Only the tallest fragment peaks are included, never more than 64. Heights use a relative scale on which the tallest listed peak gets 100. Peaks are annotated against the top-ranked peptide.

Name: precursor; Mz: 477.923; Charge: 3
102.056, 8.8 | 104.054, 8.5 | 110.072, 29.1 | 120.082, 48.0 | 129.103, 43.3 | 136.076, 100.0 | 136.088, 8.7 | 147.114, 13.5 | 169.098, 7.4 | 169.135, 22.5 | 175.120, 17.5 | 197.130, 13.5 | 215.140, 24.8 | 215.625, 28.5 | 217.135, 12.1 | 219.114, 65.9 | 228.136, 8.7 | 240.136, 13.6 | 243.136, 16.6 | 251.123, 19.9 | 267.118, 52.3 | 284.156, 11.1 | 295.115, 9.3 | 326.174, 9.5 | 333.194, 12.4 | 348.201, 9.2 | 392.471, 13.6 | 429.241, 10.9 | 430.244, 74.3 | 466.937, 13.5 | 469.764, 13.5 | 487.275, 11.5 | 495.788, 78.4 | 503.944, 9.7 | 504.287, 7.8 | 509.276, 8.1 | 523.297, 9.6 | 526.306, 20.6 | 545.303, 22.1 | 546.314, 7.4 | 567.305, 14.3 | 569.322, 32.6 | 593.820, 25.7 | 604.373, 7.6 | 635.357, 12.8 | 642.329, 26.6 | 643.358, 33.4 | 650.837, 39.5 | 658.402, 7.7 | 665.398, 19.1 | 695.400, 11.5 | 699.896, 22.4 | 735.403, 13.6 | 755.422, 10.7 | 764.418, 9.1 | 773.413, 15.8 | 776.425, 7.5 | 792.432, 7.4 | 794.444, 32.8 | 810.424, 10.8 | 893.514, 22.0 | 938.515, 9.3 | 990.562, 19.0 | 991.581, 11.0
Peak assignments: 147.114 is y1 | 665.398 is y5 | 794.444 is y6 | 893.514 is y7 | 990.562 is y8 | 495.788 is y8^2+ | 569.322 is y9^2+ | 295.115 is b2 | 129.103 is y1-H2O | 487.275 is y8-NH3^2+ | 267.118 is a2 | 326.174 is int PVE | 102.056 is imm(E) | 104.054 is imm(M) | 120.082 is imm(F) | 136.076 is imm(Y)
Best hit: YMFPVEYKINK [probable]
Mods: none | Elemental formula: C69H102N14O17S | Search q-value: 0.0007 | From protein: acetyl-CoA C-acetyltransferase (DEACI_1776, A0A8S0VWQ8) | Position in protein: 202-212 | Measured neutral mass: 1430.747 Da

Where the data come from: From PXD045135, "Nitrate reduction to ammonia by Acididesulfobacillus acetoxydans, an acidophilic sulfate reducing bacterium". Derived from Acididesulfobacillus acetoxydans. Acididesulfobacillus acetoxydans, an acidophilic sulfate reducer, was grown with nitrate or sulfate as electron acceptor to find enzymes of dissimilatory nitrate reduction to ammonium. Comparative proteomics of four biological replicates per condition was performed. Sample conditions: strain: DSM 29876; material: cells; medium: anoxic basal medium with glycerol and yeast extract; time: mid-exponential phase; treatment: sulfate as electron acceptor (20 mM sulfate). The protease used was trypsin. MS/MS on Orbitrap Exploris 480, fragmentation by HCD.